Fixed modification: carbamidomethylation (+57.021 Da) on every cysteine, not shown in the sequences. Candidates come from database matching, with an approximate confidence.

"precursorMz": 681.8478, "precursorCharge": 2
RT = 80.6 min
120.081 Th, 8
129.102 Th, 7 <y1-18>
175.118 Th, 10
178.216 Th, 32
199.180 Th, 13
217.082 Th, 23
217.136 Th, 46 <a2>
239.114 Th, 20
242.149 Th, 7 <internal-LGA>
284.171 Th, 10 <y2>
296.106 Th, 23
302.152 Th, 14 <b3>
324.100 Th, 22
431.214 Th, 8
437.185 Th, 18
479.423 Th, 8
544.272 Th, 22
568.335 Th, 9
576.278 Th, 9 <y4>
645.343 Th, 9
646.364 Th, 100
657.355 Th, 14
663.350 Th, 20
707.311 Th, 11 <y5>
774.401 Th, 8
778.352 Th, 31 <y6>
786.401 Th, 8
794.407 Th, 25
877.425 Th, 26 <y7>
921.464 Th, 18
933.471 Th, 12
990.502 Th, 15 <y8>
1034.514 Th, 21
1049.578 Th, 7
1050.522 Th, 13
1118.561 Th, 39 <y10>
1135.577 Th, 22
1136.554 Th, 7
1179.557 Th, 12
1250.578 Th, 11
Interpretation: MLGALVAMYEHK, 99%
PTMs: none; Formula: C61H99N15O16S2; Calculated mass: 1361.6836 Da; Precursor mass error: -1.8 ppm; Share of listed intensity explained: 29%; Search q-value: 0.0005; Species: Homo sapiens; Measured neutral mass: 1361.681 Da; Specificity: one end was not made by the enzyme

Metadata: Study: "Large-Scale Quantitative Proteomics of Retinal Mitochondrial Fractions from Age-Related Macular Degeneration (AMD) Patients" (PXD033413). Taxon: Homo sapiens. Enzyme: trypsin. Spectra from Orbitrap Fusion Lumos.